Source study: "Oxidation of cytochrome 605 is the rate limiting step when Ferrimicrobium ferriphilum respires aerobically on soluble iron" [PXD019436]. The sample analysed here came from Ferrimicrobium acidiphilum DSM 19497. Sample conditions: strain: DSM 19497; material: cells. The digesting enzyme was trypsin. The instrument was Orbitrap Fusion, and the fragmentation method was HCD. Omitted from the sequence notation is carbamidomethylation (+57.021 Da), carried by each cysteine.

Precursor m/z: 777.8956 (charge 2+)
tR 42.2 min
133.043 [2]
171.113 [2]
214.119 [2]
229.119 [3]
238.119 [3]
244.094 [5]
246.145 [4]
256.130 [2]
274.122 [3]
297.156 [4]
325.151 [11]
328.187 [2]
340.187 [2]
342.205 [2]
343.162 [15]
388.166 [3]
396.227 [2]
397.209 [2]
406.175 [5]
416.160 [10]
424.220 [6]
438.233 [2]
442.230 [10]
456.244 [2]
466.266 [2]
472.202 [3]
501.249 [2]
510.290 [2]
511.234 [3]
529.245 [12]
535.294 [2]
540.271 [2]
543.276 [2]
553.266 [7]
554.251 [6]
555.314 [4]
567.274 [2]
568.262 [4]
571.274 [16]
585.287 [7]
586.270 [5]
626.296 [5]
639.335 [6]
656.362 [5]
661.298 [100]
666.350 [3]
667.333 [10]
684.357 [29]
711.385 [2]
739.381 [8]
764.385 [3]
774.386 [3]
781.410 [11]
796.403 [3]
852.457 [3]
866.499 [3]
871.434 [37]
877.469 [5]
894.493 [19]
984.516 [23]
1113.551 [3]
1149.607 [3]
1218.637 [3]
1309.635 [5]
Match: ENVVELPIPSACLGG, 99%
Theoretical neutral mass: 1553.7759 Da; Error: +0.5 ppm; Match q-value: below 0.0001; Taxon: Ferrimicrobium acidiphilum; Precursor neutral mass: 1553.777 Da
Marked peaks:
246.15 y3
406.18 y4
661.30 y7
774.39 y8
871.43 y9
984.52 y10
1113.55 y11
244.09 b2
343.16 b3
442.23 b4
571.27 b5
684.36 b6
781.41 b7
894.49 b8
1149.61 b11
1309.64 b12
388.17 y4-H2O
325.15 b3-H2O
424.22 b4-H2O
553.27 b5-H2O
554.25 b5-NH3
666.35 b6-H2O
667.33 b6-NH3
764.39 b7-NH3
877.47 b8-NH3
543.28 a5
656.36 a6
866.50 a8
171.11 internal LG
214.12 internal NV
229.12 internal VE
238.12 internal PSA-H2O
256.13 internal PSA
274.12 internal CL
328.19 internal VVE
340.19 internal ELP
342.21 internal VEL
416.16 internal PSAC
466.27 internal PIPSA
529.25 internal PSACL
586.27 internal PSACLG
626.30 internal PIPSAC
133.04 imm. C(cam)